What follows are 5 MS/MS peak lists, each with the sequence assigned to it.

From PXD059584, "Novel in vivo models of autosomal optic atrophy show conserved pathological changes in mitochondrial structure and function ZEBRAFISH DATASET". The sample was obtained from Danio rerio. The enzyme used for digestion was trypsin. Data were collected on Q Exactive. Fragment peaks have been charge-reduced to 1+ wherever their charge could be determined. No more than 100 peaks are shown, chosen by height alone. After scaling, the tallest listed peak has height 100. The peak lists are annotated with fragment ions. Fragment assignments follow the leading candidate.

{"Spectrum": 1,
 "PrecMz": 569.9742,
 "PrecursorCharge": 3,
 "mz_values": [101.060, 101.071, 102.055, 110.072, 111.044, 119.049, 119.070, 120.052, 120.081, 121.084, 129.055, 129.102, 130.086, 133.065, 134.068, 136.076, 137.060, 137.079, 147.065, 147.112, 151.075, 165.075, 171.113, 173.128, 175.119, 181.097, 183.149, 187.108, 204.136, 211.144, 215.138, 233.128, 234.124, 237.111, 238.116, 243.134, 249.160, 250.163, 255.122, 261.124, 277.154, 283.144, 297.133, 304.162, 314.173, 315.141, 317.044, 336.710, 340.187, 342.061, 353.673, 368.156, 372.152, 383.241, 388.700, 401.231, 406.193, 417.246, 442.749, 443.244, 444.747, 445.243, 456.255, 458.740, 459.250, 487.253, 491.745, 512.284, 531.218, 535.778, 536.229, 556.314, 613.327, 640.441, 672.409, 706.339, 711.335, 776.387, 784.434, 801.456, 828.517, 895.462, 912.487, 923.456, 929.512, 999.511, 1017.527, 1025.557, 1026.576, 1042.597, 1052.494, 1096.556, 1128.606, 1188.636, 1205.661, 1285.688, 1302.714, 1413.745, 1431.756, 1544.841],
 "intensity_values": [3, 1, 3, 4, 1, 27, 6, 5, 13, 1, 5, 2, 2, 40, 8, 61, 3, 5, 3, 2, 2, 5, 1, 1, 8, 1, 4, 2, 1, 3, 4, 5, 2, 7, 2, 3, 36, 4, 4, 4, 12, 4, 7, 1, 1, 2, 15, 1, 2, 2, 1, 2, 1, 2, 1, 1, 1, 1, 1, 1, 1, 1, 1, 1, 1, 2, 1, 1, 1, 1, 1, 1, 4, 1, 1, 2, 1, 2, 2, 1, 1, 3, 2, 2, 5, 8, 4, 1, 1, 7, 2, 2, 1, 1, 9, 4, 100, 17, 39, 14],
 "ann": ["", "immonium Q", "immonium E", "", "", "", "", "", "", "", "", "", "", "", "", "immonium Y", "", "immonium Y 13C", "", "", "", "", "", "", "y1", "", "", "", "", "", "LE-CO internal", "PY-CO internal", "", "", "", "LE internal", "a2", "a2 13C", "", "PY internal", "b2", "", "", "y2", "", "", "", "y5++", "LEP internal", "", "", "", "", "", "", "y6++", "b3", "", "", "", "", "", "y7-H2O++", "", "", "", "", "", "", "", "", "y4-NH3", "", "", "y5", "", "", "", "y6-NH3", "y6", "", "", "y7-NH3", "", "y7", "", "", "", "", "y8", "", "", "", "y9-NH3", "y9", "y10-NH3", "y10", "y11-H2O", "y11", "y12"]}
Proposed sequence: YLEPYLQEVIRER
How sure: secure
Competing matches: n/a

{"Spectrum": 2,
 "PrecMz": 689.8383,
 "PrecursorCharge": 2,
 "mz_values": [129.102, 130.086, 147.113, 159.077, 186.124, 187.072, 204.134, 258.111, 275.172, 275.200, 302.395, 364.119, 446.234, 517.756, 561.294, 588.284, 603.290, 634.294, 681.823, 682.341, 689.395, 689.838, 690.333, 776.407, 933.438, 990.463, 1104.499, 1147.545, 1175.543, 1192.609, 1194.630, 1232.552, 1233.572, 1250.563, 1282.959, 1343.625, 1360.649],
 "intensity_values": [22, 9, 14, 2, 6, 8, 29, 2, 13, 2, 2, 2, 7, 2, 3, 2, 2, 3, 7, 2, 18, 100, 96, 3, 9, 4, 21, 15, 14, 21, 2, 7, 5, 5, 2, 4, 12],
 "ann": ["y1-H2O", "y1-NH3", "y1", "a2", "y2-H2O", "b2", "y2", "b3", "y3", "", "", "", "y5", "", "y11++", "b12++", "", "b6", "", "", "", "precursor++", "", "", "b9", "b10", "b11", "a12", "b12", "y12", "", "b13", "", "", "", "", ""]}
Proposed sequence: GEAGYRGLEGNAGK
How sure: secure
Competing matches: n/a

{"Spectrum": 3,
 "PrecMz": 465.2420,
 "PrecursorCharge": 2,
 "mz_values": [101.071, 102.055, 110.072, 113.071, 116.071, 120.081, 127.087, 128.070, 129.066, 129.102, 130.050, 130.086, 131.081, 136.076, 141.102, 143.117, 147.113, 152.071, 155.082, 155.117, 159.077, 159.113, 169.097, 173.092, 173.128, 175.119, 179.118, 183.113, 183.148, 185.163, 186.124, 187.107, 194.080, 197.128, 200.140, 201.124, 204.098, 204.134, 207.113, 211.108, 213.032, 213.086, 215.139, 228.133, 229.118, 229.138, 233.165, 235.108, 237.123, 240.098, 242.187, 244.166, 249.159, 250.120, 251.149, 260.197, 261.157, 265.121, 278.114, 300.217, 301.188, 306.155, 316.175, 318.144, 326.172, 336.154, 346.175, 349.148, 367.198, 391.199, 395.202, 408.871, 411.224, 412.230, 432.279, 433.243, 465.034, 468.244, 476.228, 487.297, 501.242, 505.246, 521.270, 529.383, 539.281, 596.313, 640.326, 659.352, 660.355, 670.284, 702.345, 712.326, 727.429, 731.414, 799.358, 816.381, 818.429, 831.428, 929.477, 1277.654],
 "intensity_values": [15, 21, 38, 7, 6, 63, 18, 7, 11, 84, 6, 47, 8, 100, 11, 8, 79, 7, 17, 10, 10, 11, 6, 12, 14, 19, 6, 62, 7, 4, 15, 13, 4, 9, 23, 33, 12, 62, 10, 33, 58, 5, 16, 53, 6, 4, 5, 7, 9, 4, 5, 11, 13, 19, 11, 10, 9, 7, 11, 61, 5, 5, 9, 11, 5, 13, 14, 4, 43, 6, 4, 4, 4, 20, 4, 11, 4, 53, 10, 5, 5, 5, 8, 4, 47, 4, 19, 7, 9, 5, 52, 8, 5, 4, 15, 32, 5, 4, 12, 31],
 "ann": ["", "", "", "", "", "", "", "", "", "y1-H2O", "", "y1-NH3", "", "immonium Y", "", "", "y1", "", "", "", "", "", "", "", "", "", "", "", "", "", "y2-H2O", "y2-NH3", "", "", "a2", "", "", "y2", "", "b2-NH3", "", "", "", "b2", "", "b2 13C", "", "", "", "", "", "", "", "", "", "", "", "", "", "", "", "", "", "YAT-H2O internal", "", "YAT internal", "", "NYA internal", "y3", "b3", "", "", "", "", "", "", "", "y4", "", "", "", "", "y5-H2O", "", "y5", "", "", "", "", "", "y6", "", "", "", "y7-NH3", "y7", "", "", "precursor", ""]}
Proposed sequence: LNYATYGK
How sure: secure
Competing matches: n/a

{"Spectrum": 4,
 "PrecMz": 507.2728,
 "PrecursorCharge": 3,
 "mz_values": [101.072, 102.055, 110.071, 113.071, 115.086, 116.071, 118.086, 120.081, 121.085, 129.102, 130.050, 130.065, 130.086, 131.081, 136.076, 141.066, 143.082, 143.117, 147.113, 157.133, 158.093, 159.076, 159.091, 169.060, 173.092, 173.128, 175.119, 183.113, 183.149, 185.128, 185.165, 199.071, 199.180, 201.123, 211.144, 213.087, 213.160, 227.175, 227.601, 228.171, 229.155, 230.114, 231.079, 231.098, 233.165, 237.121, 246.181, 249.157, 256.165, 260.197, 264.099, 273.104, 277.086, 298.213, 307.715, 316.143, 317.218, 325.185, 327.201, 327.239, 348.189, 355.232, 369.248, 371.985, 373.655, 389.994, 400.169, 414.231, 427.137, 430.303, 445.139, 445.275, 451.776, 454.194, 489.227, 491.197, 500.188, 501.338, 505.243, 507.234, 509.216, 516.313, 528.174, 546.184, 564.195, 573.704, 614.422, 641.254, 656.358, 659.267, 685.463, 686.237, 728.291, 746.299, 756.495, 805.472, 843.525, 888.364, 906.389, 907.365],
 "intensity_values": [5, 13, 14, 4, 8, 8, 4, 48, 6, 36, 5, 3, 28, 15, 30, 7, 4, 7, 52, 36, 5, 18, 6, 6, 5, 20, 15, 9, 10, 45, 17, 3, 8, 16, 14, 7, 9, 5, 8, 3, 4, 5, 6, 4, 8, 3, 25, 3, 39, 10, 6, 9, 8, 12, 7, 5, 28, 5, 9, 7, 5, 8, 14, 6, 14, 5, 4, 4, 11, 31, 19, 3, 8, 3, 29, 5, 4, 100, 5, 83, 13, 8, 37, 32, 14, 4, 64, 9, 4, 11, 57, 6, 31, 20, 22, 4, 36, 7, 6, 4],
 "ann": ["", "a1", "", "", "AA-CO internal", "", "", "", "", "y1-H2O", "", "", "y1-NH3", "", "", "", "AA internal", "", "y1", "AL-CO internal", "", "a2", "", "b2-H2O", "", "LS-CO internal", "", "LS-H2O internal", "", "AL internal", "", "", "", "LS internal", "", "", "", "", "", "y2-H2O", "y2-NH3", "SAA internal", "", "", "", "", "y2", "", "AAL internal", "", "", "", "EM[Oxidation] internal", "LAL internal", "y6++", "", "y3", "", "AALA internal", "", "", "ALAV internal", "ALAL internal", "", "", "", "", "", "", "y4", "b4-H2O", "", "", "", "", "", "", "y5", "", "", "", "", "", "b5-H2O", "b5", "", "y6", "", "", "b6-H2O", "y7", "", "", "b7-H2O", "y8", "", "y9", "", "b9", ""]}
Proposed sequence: EGEM[Oxidation]TLSAALALAVK
How sure: secure
Competing matches: n/a

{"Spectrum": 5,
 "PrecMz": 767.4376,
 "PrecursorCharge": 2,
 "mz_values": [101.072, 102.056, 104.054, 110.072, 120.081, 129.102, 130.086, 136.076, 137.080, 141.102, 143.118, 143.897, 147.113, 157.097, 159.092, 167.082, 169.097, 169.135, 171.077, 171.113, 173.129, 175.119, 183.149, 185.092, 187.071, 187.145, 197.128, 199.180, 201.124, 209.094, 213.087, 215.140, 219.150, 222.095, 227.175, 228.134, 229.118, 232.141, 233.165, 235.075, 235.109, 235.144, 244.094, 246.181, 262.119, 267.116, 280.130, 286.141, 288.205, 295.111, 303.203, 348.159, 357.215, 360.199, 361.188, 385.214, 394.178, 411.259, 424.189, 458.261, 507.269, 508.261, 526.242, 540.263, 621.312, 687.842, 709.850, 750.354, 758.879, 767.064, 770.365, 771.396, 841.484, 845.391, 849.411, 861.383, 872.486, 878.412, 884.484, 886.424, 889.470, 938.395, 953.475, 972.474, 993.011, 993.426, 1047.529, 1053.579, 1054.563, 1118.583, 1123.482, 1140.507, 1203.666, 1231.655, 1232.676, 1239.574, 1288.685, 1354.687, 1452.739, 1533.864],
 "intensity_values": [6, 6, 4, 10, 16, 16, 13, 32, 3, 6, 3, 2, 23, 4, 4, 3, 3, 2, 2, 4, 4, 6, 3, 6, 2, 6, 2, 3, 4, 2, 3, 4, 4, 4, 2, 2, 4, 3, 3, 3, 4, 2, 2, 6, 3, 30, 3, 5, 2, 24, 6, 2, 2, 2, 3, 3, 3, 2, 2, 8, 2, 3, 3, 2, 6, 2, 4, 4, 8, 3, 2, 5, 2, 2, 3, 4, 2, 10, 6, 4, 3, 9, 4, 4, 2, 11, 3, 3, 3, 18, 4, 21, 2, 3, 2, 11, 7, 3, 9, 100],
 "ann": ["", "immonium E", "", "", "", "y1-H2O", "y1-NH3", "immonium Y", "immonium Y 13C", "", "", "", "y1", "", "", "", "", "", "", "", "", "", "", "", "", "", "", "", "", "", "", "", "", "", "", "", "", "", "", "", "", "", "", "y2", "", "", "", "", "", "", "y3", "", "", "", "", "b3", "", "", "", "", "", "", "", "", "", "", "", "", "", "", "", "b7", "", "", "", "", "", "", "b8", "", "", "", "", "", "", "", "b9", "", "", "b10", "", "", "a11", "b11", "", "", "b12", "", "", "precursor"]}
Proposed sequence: LRDSGIELYAIGVK
How sure: secure
Competing matches: n/a